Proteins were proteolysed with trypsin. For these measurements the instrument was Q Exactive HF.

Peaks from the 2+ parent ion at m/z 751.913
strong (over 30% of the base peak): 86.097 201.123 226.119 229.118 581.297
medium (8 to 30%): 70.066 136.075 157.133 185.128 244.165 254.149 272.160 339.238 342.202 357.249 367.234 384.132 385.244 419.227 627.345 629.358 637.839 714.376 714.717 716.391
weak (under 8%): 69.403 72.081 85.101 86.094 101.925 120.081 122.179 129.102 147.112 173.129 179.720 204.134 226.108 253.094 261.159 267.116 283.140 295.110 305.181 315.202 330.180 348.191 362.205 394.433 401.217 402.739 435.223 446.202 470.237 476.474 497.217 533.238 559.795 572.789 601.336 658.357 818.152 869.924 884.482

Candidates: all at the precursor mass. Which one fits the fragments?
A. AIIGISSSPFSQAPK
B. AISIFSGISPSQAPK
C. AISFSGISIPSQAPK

Selected: B, AISIFSGISPSQAPK. Matched b and y ions per candidate: 5 for A, 11 for B and 8 for C.

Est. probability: 99%
Peak identities: 147.112 (y1 +K); 244.165 (y2 +P); 315.202 (y3 +A); 627.345 (y6 +PSQ); 714.376 (y7 +S); 884.482 (y9 +GI); 559.795 (y11^2 +FS); 716.391 (y14^2 +ISI); 185.128 (b2 +AI); 272.160 (b3 +S); 385.244 (b4 +I); 129.102 (y1-18); 254.149 (b3-18); 367.234 (b4-18); 601.336 (b6-18); 658.357 (b7-18); 157.133 (a2); 357.249 (a4); 330.180 (internal SIF-18); 348.191 (internal SIF); 435.223 (internal SIFS); 70.066 (immonium P); 86.097 (immonium L/I); 120.081 (immonium F)
Probable second peptide in the scan: DILPQGYSPLGGTGK, charge 2, m/z 751.89; its peaks: 204.134 (y2); 229.118 (b2); 305.181 (y3); 342.202 (b3); 362.205 (y4); 419.227 (y5); 629.358 (y7)